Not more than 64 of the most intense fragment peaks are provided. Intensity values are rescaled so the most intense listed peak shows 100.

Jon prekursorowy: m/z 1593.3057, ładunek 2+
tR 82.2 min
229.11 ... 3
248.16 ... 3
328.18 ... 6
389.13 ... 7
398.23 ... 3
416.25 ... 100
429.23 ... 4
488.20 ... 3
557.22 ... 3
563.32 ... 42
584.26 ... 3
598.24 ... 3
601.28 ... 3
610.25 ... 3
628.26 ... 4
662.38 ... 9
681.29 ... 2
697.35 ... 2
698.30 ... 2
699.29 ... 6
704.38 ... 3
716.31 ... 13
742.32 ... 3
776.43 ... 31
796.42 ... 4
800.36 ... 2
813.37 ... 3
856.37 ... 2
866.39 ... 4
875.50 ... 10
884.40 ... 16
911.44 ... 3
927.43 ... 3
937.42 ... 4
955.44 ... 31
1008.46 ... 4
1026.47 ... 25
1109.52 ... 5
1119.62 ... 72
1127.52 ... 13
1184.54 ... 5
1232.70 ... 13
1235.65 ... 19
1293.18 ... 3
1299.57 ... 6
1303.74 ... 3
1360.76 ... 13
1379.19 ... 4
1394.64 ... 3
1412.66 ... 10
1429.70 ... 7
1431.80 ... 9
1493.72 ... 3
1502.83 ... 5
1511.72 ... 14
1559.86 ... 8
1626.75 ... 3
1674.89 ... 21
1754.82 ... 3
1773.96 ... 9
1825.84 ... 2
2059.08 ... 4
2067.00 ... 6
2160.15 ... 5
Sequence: DLVTGDDPAAATGDIVN(deam)GAAGALPFVNVFPATK - 0.99
Modified residues: deamidation on N17; Chemical formula: C142H221N35O48; Calculated monoisotopic mass: 3184.5928 Da; Precursor mass error: +1.3 ppm; Matched intensity: 93%; Cleavages seen: 27 of 32; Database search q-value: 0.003; Taxon: Pseudomonas phage; Observed mass: 3184.597 Da
Fragment matches:
229.11 ... 3 b2
248.16 ... 3 y2
328.18 ... 6 b3
389.13 ... 7 internal TGDD
398.23 ... 3 y4-H2O
416.25 ... 100 y4
429.23 ... 4 b4
488.20 ... 3 n/a
557.22 ... 3 n/a
563.32 ... 42 y5
584.26 ... 3 n/a
598.24 ... 3 n/a
601.28 ... 3 b6
610.25 ... 3 n/a
628.26 ... 4 n/a
662.38 ... 9 y6
681.29 ... 2 n/a
697.35 ... 2 n/a
698.30 ... 2 b7-H2O
699.29 ... 6 n/a
704.38 ... 3 internal PFVNVF
716.31 ... 13 b7
742.32 ... 3 n/a
776.43 ... 31 y7
796.42 ... 4 n/a
800.36 ... 2 n/a
813.37 ... 3 b8
856.37 ... 2 n/a
866.39 ... 4 b9-H2O
875.50 ... 10 y8
884.40 ... 16 b9
911.44 ... 3 n/a
927.43 ... 3 n/a
937.42 ... 4 b10-H2O
955.44 ... 31 b10
1008.46 ... 4 b11-H2O
1026.47 ... 25 b11
1109.52 ... 5 b12-H2O
1119.62 ... 72 y10
1127.52 ... 13 b12
1184.54 ... 5 b13
1232.70 ... 13 y11
1235.65 ... 19 y26(2+)
1293.18 ... 3 y27(2+)
1299.57 ... 6 b14
1303.74 ... 3 y12
1360.76 ... 13 y13
1379.19 ... 4 y29(2+)
1394.64 ... 3 b15-H2O
1412.66 ... 10 b15
1429.70 ... 7 y30(2+)
1431.80 ... 9 y14
1493.72 ... 3 b16-H2O
1502.83 ... 5 y15
1511.72 ... 14 b16
1559.86 ... 8 y16
1626.75 ... 3 b17
1674.89 ... 21 y17
1754.82 ... 3 b19
1773.96 ... 9 y18
1825.84 ... 2 b20
2059.08 ... 4 y21
2067.00 ... 6 b23
2160.15 ... 5 y22

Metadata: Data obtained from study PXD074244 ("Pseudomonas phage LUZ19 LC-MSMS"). The sample was sourced from Pseudomonas phage LUZ19. The enzyme used for digestion was trypsin. Acquisition was done on impact II.